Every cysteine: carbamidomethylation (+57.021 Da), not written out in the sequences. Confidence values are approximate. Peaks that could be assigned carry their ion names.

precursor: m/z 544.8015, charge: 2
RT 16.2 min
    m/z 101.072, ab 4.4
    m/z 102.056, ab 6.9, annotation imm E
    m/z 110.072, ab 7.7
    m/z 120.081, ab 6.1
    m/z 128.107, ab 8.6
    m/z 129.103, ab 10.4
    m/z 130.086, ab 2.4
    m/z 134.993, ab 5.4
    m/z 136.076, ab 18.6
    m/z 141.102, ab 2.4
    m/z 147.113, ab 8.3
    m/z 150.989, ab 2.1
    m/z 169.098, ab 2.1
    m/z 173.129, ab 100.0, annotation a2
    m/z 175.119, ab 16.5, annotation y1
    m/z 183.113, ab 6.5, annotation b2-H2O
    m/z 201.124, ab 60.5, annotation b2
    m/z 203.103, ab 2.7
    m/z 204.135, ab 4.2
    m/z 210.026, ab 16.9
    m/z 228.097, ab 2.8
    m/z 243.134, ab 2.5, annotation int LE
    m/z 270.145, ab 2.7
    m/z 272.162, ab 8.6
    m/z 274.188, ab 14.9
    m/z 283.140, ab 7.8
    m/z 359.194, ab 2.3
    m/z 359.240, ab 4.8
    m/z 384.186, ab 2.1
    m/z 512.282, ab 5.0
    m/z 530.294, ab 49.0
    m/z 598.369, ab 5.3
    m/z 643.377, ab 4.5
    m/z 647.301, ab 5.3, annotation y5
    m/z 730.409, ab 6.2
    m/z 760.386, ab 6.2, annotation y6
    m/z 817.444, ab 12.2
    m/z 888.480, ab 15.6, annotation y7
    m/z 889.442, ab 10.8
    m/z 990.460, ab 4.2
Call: TVKLEEVDR
Match probability: 95%
Elemental formula: C46H81N13O17 | Intensity explained: 47% | Cleavages seen: 4 of 8 | Protein: Xin actin-binding repeat-containing protein 2 (XIRP2, A4UGR9) | Location: 759-767 | Measured neutral mass: 1087.588 Da | Stretches of unproven order: T1-V2, E5-D8

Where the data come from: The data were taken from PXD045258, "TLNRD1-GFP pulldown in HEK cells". The sample comes from Homo sapiens. Experimental condition: strain: HEK293T; material: cell lysate; genotype: transient expression of GFP-TLNRD1; treatment: GFP-TLNRD1 bait; medium: DMEM with 10% fetal bovine serum; extract: GFP-Trap pulldown. Peptides were generated by digestion with trypsin. Mass spectrometer: Orbitrap Fusion Lumos. Fragmentation method: HCD.